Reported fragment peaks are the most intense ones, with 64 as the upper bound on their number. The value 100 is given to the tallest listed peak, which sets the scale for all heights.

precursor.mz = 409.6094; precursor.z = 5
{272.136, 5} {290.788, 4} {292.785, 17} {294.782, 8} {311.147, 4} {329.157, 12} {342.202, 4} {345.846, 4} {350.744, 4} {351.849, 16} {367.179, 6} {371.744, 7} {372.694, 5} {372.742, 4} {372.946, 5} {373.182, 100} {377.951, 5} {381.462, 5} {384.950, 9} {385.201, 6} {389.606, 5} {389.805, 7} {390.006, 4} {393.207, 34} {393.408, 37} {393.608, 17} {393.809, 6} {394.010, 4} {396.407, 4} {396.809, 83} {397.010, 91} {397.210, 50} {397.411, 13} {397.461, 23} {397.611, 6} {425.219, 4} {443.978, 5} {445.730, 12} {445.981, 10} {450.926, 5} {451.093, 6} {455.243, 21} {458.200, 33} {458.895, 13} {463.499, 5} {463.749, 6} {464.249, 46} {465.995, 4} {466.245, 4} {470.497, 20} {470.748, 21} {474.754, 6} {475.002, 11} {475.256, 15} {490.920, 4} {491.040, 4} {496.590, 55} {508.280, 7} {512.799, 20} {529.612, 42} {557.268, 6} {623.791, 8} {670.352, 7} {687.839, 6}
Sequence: RDGEVIKESKQEHKDVM[Oxidation]
Probability: 80%
Alternatives: RDGEVIKESKQEH[Oxidation]KDVM, probability 10%
Localization is not certain.
Source protein: Glial fibrillary acidic protein (GFAP, P14136)
Location: 416-432
Peak identities, taking the likeliest candidate: 272.136 is b2, 311.147 is b3-H2O, 329.157 is b3, 342.202 is internal EVI, 373.182 is y9+++, 396.809 is precursor-CH4SO^5, 397.010 is precursor-CH4SO^5 M+1, 397.210 is precursor-CH4SO^5 M+2, 397.411 is precursor-CH4SO^5 M+3, 455.243 is b8-H2O++, 458.200 is b4, 458.895 is y11+++, 464.249 is b8++, 496.590 is y12+++, 529.612 is y13+++, 557.268 is b5, 623.791 is y10++, 670.352 is b6, 687.839 is y11++

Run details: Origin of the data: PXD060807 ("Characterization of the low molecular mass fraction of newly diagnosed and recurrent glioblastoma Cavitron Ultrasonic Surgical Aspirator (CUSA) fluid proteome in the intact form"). Organism of origin: Homo sapiens. Conditions of this sample: material: CUSA fluid from 5-ALA negative periphery; clinical group: newly diagnosed glioblastoma; extract: <10 kDa filtrate, intact peptides (FASP); pooling: pooled across patients. Digestion enzyme: none used. Spectra were acquired on LTQ Orbitrap Elite.